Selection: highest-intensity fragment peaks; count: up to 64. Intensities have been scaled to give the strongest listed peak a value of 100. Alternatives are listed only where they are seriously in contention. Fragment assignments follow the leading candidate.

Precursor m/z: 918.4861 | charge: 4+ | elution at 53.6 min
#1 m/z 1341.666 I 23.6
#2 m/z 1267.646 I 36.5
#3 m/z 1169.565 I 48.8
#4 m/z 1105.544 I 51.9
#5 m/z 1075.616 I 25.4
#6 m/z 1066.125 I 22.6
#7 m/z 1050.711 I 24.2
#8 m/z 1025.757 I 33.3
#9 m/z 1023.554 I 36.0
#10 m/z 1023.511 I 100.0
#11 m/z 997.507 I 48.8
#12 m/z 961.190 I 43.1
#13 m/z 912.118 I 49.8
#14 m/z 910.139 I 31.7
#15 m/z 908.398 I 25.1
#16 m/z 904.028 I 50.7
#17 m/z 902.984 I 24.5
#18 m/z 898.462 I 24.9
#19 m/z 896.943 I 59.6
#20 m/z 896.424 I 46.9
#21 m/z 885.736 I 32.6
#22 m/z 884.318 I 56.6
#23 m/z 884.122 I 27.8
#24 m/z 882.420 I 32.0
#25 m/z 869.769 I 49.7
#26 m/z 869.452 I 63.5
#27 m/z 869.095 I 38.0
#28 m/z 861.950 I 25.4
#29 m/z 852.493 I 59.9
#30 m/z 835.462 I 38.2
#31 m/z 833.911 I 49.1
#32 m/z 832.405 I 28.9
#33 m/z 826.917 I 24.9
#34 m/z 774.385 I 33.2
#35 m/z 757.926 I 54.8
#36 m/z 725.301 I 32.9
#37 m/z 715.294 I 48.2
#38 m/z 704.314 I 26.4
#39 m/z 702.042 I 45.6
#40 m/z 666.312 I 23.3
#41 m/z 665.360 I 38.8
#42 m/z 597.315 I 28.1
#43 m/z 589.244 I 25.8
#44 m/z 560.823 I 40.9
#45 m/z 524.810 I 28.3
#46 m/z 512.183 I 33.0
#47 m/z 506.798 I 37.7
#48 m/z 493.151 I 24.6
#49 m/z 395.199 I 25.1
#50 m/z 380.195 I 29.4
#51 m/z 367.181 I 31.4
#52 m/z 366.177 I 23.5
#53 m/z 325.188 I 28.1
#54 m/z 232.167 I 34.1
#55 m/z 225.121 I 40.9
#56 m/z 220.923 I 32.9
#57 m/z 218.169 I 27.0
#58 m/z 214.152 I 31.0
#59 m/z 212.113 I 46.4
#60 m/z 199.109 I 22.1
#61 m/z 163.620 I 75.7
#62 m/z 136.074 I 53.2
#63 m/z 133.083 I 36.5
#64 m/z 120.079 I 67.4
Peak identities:
* 1341.666 = y11
* 1023.511 = y19^2
* 852.493 = b9
* 225.121 = b2-NH3
* 395.199 = b4-H2O
* 665.360 = b7-NH3
* 835.462 = b9-NH3
* 214.152 = a2
* 136.074 = imm Y
Peptide candidates:
- QLGNLGVLGITAPVQYGGSGLGYLEHVLVMEEISR isolated at M+1, outside chance
- QLGNLGVLGITAPVQ(deam)YGGSGLGYLEHVLVMEEISR, outside chance
Either deamidation, or the instrument picked a heavier isotope.
Precursor neutral mass: 3669.915 Da (M+1 peak)

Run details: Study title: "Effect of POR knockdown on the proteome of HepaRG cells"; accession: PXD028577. The material is from Homo sapiens. The digesting enzyme was trypsin. Measured on 6550 iFunnel Q-TOF LC/MS.